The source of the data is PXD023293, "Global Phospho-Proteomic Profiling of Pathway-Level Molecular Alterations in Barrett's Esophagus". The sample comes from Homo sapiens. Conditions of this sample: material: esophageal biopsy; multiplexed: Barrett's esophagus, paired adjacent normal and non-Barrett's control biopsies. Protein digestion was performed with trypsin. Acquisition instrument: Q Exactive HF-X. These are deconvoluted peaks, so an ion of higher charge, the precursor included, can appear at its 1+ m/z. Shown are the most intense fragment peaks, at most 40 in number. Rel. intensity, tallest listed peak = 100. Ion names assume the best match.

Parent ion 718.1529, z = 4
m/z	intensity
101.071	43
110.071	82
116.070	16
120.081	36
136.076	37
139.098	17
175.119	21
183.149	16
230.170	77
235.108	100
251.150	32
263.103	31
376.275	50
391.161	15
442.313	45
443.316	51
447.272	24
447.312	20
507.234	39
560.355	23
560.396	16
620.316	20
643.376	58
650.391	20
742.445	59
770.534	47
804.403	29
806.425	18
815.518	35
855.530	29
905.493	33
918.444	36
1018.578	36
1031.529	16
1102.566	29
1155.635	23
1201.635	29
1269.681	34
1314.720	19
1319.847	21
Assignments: y1 (376.275); y5 (815.518); y7 (1319.847); b3 (643.376); b4 (742.445); b5 (855.530); imm(Q) (101.071); imm(F) (120.081); imm(Y) (136.076); cleaved tag (230.170)
Suggested sequence: (+229.16)-IWNVIYEENC(+57.02)FK(+229.16)PQTIK(+229.16) - 0.90
PTMs: a TMT 6/10/11-plex tag on the N-terminus, carbamidomethylation on C10, a TMT 6/10/11-plex tag on K12 and a TMT 6/10/11-plex tag on K17; Molecular formula: C125[13C]12H212N27[15N]3O34S; Error: +0.3 ppm; Explained intensity: 32%; Bond coverage: 6 of 16; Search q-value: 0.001; Protein: ERO1-like protein alpha (ERO1A, Q96HE7); Residues: 199-215; Observed mass: 2868.582 Da; Residues whose order the peaks leave open: I1-N3, Y6-C10, F11-K12, P13-I16